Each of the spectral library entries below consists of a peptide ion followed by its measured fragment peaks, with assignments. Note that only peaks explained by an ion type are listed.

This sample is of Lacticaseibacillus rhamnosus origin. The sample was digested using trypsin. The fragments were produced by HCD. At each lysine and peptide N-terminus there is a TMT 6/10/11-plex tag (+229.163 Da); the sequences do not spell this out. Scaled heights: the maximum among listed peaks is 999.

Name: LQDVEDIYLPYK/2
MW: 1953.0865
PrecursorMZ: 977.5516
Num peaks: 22
136.075 53 imm Y
230.170 388 intact tag
315.259 104 a1
343.254 176 b1
376.276 280 y1
471.313 95 b2
586.338 435 b3
636.392 999 y3
685.409 127 b4
749.476 255 y4
814.451 117 b5
912.540 163 y5
929.478 467 b6
968.549 78 prec-H2O++
969.037 92 prec-NH3++
1025.625 160 y6
1042.566 186 b7
1205.625 346 b8
1290.707 45 a9
1318.713 264 b9
1368.756 97 y9
1611.845 54 y11
ID confidence: confident

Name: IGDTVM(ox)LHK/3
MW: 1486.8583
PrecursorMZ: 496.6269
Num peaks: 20
110.071 425 imm H
230.170 385 intact tag
257.171 663 y2++
313.712 124 y3++
343.255 88 b1
355.232 205 y4-CH4SO++
376.276 804 y1
387.231 102 y4++
475.294 999 prec-CH4SO+++
487.312 258 a3
513.335 714 y2
515.303 373 b3
616.350 727 b4
626.418 233 y3
687.423 231 a5
709.456 186 y4-CH4SO
715.417 414 b5
798.456 280 b6-CH4SO
862.455 150 b6
911.538 131 b7-CH4SO
ID confidence: confident

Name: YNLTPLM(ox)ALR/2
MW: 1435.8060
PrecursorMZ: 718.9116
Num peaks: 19
175.119 74 y1
230.170 90 intact tag
271.176 12 y2-NH3
359.240 12 y3
365.239 30 a1
393.234 33 b1
479.281 17 a2
507.278 40 b2
592.365 17 a3
620.362 39 b3
686.911 999 prec-CH4SO++
721.408 89 b4
753.462 22 y7-CH4SO
866.547 16 y8-CH4SO
903.550 14 a6
931.548 31 b6
980.591 36 y9-CH4SO
1014.581 12 b7-CH4SO
1085.615 18 b8-CH4SO
ID confidence: confident

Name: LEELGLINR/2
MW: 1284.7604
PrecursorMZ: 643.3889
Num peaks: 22
112.087 83 imm R-NH3
157.108 82 y1-H2O
175.119 689 y1
230.170 999 intact tag
272.136 315 y2-NH3
315.260 320 a1
343.255 385 b1
385.220 117 y3-NH3
472.297 199 b2
515.337 224 y4
572.350 187 y5
601.340 439 b3
634.379 229 prec-H2O++
634.877 385 prec-NH3++
685.433 317 y6
714.422 140 b4
771.447 673 b5
814.474 226 y7
856.532 180 a6
884.532 747 b6
943.520 511 y8
997.607 153 b7
ID confidence: confident

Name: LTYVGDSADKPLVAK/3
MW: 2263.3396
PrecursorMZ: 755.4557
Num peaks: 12
230.171 591 intact tag
315.260 107 a1
343.255 195 b1
376.276 201 y1
444.303 146 b2
447.314 230 y2
557.392 999 y6++
693.936 376 y9++
706.435 127 b4
878.482 263 b6
961.555 191 y14++
1151.577 320 b9
ID confidence: confident